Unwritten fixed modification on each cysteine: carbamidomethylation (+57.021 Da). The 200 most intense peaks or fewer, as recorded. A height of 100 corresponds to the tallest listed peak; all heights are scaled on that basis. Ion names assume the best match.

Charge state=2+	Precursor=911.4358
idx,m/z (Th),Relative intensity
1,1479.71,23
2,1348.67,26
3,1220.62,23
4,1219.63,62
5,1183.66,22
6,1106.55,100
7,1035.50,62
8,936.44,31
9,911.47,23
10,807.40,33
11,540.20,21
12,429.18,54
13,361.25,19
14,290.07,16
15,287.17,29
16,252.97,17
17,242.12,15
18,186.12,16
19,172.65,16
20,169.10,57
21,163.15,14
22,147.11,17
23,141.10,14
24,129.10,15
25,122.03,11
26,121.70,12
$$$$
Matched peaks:
147.11  y1 +K
361.25  y3 +TI
807.40  y7
936.44  y8 +E
1035.50  y9 +V
1106.55  y10 +A
1219.63  y11 +I
1348.67  y12 +E
1479.71  y13 +M
129.10  y1-H2O
141.10  internal PA-CO
169.10  internal PA
429.18  internal PAME
Ranking:
* SSPAMEIAVEGEEMTIK, 99%
Elemental formula: C76H128N18O29S2 | Monoisotopic mass: 1820.8536 Da | Mass error: +1.9 ppm | Intensity explained: 69% | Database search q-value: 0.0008 | Neutral mass: 1820.857 Da | Order not fixed by the main ion series: S1-A4, G11-M14, T15-I16

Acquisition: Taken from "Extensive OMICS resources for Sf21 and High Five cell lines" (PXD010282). Organisms in this study: Spodoptera frugiperda and Trichoplusia ni. The sample: strain: High Five; material: cells; extract: tryptic peptides, high pH reversed-phase prefractionated; method: MaxQuant Andromeda peak list, HCD FTMS. The digestion used trypsin. Processing: isotope clusters collapsed and converted to charge 1; other peaks left as measured.